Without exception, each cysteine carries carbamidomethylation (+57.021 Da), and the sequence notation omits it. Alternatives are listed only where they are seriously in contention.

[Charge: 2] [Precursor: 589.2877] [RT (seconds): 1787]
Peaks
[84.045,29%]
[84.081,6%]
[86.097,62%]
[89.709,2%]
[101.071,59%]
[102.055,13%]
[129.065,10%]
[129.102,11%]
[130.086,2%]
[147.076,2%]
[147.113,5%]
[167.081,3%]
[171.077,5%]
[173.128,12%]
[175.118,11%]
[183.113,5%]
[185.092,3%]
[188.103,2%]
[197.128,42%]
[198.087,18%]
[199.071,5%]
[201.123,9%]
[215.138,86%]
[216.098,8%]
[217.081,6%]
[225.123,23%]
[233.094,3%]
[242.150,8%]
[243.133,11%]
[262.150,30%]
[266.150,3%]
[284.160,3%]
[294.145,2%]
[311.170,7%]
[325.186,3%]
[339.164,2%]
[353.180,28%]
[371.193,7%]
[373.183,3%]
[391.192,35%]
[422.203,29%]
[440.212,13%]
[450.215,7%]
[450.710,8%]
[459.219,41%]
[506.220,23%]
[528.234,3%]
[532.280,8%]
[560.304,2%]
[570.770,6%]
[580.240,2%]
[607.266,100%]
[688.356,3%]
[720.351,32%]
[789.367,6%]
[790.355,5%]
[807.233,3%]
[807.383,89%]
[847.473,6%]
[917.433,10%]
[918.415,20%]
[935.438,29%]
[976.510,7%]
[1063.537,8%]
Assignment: EIQSITDESR (secure)
Calculated monoisotopic mass: 1176.5622 Da | Precursor mass error: -1.2 ppm | Intensity explained: 80% | Source protein: Solute carrier family 12 member 5 (Slc12a5, Q91V14) | Position in protein: 952-961 | Precursor neutral mass: 1176.561 Da
Matched peaks: 84.045 is immonium E-H2O, 86.097 is immonium L/I, 101.071 is immonium Q, 102.055 is a1, 173.128 is SI-CO internal, 175.118 is y1, 183.113 is SI-H2O internal, 188.103 is QS-CO internal, 198.087 is QS-H2O internal, 199.071 is TD-H2O internal, 201.123 is SI internal, 215.138 is a2, 216.098 is QS internal, 217.081 is TD internal, 225.123 is b2-H2O, 242.150 is IQ internal, 243.133 is b2, 262.150 is y2, 353.180 is b3-H2O, 371.193 is b3, 373.183 is y3-H2O, 391.192 is y3, 440.212 is b4-H2O, 459.219 is y8-H2O++, 506.220 is y4, 607.266 is y5, 720.351 is y6, 789.367 is y7-H2O, 790.355 is y7-NH3, 807.383 is y7, 917.433 is y8-H2O, 918.415 is y8-NH3, 935.438 is y8

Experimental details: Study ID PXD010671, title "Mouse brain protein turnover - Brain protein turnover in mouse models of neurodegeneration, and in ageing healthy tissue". The biological source of the sample is Mus musculus. Experimental condition: medium: heavy lysine (13C6-lysine) diet. The protease used was trypsin. Tandem mass spectra were obtained on Q Exactive by means of HCD fragmentation.